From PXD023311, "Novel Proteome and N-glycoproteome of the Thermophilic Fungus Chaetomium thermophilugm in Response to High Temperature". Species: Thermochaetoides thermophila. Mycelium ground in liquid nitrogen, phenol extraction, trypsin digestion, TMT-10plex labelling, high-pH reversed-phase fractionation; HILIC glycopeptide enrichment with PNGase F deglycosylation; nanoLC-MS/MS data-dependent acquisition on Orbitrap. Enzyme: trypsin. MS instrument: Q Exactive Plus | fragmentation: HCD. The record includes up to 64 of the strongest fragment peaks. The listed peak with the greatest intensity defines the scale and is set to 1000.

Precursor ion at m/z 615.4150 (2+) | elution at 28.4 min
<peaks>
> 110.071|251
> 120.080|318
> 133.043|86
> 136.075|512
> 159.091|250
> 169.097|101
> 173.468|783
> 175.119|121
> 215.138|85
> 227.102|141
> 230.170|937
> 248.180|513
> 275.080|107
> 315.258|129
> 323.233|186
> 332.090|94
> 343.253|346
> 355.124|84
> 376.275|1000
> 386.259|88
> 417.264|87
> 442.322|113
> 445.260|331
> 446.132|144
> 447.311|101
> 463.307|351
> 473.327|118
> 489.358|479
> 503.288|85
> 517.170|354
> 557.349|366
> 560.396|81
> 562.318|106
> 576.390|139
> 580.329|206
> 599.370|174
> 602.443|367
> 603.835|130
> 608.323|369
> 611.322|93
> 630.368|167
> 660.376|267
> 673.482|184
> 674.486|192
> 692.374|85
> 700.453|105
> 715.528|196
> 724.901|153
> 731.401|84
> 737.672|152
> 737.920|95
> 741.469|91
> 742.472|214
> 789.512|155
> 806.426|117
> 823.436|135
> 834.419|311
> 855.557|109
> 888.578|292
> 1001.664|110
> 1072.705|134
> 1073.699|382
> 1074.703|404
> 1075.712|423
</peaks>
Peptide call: [TMT6plex]-LVDLALK[TMT6plex] (prob. 0.99)
Error: -0.5 ppm
Intensity explained: 25%
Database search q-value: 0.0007
Source protein: 26S proteasome regulatory subunit rpn9-like protein (CTHT_0048730, G0SB34)
Residues: 77-83
Organism: Chaetomium thermophilum
Neutral mass: 1228.815 Da
Order not shown by the fragments: none
Interpreted peaks:
- tag ion, 230.170
- a1, 315.258
- b1, 343.253
- y1, 376.275
- b2, 442.322
- y2, 489.358
- b3, 557.349
- y3, 560.396
- y4, 673.482
- b5, 741.469